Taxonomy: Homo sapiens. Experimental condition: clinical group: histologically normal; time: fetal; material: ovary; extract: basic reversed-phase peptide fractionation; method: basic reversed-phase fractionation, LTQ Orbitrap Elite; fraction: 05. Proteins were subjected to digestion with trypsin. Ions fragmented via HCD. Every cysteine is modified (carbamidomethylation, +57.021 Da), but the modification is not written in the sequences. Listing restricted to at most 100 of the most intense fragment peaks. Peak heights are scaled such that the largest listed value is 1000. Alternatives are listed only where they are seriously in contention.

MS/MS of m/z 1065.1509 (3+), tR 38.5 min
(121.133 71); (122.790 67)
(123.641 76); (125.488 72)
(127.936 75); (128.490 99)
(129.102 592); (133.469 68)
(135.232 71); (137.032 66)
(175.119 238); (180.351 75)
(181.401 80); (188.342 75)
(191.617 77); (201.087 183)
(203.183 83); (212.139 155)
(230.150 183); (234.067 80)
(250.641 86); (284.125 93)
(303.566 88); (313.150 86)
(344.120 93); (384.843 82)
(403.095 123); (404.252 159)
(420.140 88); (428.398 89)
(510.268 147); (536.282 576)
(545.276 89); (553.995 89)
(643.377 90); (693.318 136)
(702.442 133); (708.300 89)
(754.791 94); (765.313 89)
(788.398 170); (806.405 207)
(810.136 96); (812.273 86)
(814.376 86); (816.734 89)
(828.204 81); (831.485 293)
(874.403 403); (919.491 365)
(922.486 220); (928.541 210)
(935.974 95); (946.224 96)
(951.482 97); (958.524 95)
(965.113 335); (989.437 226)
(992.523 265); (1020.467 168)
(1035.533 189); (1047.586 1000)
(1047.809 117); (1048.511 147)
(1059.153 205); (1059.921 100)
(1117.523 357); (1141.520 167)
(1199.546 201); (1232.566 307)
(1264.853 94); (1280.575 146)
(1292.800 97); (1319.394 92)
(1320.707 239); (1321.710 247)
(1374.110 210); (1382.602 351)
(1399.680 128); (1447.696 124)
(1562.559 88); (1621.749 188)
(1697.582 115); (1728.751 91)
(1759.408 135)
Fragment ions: 175.119 -> y1 +R, 874.403 -> y8, 989.437 -> y9 +D, 1117.523 -> y10 +K, 1232.566 -> y11 +D, 1447.696 -> y13 +SK, 1621.749 -> y15 +SS, 1141.520 -> y21++, 1280.575 -> y23++ +YD, 1382.602 -> y25++ +GF, 201.087 -> b2 +EA, 1374.110 -> y25-NH3++, 284.125 -> b3-H2O, 1728.751 -> b16-H2O, 1059.153 -> parent-H2O+++
Top hit: EATKGFYDKDSSGWSSSKDKDAYSSFGSR
Confidence: probable, 90%
Modified residues: none
Calculated monoisotopic mass: 3192.4272 Da
Precursor mass error: +1.1 ppm
Explained intensity: 24%
Bond coverage: 11 of 28
From protein: ATP-dependent RNA helicase DDX3X (DDX3X, O00571)
Position in protein: 47-75
Protein's organism: Homo sapiens